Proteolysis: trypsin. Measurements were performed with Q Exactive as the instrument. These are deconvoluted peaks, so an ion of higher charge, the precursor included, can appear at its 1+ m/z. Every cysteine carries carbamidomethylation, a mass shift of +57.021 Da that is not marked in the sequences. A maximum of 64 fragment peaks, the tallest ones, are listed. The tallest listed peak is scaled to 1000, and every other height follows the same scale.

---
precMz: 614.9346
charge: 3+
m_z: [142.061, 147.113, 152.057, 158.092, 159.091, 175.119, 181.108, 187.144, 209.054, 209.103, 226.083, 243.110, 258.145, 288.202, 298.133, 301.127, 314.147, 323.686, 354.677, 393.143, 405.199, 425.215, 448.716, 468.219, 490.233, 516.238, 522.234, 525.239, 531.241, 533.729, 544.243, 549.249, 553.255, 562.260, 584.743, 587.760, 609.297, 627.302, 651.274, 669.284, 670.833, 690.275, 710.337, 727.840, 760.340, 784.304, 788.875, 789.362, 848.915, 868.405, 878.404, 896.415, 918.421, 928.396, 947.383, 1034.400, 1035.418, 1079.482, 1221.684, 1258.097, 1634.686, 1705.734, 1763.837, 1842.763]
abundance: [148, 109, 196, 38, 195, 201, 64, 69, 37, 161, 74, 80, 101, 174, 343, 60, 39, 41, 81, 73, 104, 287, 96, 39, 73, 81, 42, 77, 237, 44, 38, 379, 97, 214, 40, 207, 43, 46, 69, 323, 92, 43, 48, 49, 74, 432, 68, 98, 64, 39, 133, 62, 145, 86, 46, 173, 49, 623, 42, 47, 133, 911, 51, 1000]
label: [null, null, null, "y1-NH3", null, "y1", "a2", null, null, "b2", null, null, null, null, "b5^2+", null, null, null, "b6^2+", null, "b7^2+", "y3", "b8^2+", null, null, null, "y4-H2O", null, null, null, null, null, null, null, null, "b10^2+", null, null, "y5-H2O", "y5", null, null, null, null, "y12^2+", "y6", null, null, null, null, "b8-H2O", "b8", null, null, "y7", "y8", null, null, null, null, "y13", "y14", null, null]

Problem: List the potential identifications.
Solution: HADRDITSYDEDSYR 0.99

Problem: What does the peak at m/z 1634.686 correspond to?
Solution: The annotation at m/z 1634.686 is y13, which stands for the last 13 residues (DRDITSYDEDSYR), charge 1+.

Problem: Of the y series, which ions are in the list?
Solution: y1, y3, y5, y6, y7, y8, y12, y13 and y14.

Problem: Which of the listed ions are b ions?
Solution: b2, b5, b6, b7, b8 and b10.

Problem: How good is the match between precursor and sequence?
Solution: We calculate m/z 614.9345, so the error is +0.2 ppm.